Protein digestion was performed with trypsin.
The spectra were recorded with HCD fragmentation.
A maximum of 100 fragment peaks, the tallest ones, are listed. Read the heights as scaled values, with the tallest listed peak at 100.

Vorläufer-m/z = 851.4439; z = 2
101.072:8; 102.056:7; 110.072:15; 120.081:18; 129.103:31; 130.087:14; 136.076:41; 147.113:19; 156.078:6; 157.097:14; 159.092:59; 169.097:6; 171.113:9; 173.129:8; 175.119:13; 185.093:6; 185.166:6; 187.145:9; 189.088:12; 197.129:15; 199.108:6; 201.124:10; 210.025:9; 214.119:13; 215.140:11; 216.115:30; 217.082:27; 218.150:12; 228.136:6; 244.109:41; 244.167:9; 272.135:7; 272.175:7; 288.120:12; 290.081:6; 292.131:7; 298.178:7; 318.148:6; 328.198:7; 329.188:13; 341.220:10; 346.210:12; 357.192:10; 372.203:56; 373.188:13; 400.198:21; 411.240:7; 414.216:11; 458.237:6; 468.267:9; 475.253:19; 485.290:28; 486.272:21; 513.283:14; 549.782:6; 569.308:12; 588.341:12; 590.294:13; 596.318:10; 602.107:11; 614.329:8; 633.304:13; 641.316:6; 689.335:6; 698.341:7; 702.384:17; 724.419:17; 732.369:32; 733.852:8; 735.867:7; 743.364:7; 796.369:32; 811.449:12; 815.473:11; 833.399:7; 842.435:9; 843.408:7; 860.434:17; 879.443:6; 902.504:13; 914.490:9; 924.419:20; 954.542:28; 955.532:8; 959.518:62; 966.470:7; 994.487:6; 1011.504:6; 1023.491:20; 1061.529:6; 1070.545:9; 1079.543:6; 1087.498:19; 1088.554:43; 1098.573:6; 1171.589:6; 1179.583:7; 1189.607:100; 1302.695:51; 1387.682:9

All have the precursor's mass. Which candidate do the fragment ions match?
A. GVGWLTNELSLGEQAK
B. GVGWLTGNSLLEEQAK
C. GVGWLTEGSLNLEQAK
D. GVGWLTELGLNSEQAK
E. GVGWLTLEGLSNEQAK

The answer is C. Match counts for b and y ions: 12 for A, 13 for B, 18 for C, 14 for D and 12 for E.

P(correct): 0.99
Assigned peaks:
101.072  Imm-Q
102.056  Imm-E
129.103  a2
130.087  y1-NH3
147.113  y1
157.097  b2
159.092  Imm-W
201.124  y2-NH3
214.119  b3
218.150  y2
288.120  int TEG
328.198  y3-H2O
341.220  int LNL
346.210  y3
357.192  int GWL
372.203  a4
400.198  b4
458.237  int GWLT
475.253  y4
485.290  a5
513.283  b5
588.341  y5
596.318  b6-H2O
614.329  b6
702.384  y6
743.364  b7
815.473  y7
842.435  precursor-H2O++
902.504  y8
959.518  y9
1070.545  y10-H2O
1088.554  y10
1171.589  y11-H2O
1189.607  y11
1302.695  y12